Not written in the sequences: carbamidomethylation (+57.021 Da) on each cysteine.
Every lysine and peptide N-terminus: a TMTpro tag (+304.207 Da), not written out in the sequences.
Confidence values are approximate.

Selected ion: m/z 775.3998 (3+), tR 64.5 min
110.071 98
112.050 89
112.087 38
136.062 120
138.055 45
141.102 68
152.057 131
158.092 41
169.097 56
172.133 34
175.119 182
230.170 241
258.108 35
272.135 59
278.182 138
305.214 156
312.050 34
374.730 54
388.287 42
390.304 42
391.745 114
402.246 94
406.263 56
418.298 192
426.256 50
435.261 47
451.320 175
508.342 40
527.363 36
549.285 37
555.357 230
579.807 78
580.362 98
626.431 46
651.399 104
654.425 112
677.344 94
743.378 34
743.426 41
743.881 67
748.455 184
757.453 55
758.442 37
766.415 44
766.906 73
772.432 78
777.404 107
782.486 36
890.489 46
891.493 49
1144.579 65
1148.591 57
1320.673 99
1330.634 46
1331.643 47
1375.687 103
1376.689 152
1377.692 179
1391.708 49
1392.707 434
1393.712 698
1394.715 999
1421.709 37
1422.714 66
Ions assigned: imm H (110.071); b2^2 (278.182); tag ion (305.214); y4^2 (374.730); a1 (390.304); b4^2 (391.745); b1 (418.298); b5-H2O^2 (426.256); b5^2 (435.261); y1 (451.320); a2 (527.363); b2 (555.357); b8^2 (579.807); y2 (580.362); a3 (626.431); y3 (651.399); b3 (654.425); y4 (748.455); b4 (782.486)
Rank 1: IHVQSSSDSSDEPAEK
Reliability: 99%
Modifications: only the fixed ones
Monoisotopic mass: 2323.1789 Da
Error: -0.6 ppm
Intensity explained: 28%
Bond coverage: 10 of 15
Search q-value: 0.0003
From protein: Cotranscriptional regulator ARB2A (ARB2A, Q8WUF8)
Measured neutral mass: 2323.178 Da

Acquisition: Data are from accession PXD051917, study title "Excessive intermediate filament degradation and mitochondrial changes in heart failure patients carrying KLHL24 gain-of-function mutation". organism=Homo sapiens. Cleavage enzyme: trypsin. The spectra come from Orbitrap Exploris 480, and fragmentation was by HCD.